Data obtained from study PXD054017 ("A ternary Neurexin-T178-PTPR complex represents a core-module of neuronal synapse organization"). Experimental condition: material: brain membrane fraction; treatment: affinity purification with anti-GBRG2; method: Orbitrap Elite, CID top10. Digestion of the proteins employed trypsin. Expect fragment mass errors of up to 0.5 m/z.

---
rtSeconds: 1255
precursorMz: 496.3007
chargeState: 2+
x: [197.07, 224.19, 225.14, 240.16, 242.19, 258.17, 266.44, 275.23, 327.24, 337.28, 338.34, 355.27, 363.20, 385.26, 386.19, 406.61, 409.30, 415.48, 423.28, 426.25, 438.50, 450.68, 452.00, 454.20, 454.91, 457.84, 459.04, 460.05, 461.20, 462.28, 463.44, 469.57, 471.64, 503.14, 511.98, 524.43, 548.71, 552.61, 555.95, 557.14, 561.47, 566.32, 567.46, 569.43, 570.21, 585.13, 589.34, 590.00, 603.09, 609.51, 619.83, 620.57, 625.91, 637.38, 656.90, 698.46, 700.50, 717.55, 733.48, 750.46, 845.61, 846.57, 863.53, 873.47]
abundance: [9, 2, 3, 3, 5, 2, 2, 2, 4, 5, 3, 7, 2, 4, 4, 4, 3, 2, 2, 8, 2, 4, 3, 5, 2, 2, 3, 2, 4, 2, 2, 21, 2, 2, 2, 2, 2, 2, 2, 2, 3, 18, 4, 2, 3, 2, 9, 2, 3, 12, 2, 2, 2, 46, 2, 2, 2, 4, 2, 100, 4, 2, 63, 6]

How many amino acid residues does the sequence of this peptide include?
The peptide has 8 residues.

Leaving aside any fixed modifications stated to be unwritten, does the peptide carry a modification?
No.

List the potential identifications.
KIIAYQQK
Confidence: 99%
Other contenders: none close

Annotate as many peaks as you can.
224.19 (b2-H2O) | 225.14 (b2-NH3) | 242.19 (b2) | 258.17 (y2-NH3) | 275.23 (y2) | 327.24 (a3) | 337.28 (b3-H2O) | 355.27 (b3) | 385.26 (y3-H2O) | 386.19 (y3-NH3) | 409.30 (b4-NH3) | 426.25 (b4) | 566.32 (y4) | 567.46 (y4 M+1) | 589.34 (b5) | 637.38 (y5) | 700.50 (b6-NH3) | 717.55 (b6) | 733.48 (y6-NH3) | 750.46 (y6) | 863.53 (y7)

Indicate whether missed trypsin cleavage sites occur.
n = 1; after K1.